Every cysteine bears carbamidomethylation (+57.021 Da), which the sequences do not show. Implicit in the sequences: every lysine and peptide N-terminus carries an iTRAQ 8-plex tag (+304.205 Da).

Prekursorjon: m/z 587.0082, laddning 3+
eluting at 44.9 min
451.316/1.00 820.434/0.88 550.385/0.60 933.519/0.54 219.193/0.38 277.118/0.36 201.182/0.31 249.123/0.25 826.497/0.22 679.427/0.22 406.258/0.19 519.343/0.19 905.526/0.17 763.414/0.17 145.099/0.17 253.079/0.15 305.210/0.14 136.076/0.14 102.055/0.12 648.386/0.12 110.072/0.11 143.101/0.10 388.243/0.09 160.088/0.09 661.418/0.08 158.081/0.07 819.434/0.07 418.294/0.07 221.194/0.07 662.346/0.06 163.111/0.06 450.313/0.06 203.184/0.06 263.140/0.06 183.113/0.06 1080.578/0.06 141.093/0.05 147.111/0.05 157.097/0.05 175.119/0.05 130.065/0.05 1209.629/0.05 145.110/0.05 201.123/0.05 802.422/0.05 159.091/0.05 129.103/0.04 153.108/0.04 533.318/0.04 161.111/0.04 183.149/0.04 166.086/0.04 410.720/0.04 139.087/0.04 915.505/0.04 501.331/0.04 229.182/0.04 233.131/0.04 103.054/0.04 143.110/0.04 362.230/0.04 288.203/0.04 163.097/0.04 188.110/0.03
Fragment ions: 451.316 = y1 +K, 550.385 = y2 +V, 679.427 = y3 +E, 826.497 = y4 +F, 406.258 = b1 +T, 519.343 = b2 +I, 648.386 = b3 +E, 763.414 = b4 +D, 820.434 = b5 +G, 933.519 = b6 +I, 1080.578 = b7 +F, 1209.629 = b8 +E, 661.418 = y3-H2O, 501.331 = b2-H2O, 802.422 = b5-H2O, 915.505 = b6-H2O, 905.526 = a6, 249.123 = FE-CO internal, 277.118 = FE internal, 102.055 = immonium E, 305.210 = tag ion
Proposed sequence: TIEDGIFEVK 99%
Elemental formula: C66[13C]14H131N17[15N]2O24
Share of listed intensity explained: 63%
Bonds covered: 9 of 9
Cleavage: one end was not made by the enzyme
Stretches of unproven order: none

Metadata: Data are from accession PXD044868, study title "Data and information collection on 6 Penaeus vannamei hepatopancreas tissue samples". This one is from Penaeus vannamei. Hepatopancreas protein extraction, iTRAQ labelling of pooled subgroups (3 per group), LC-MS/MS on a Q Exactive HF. The sample: material: hepatopancreas; treatment: white spot syndrome virus infection; time: 12 h post infection. Enzymatic digestion was performed using trypsin. The instrument was Q Exactive HF.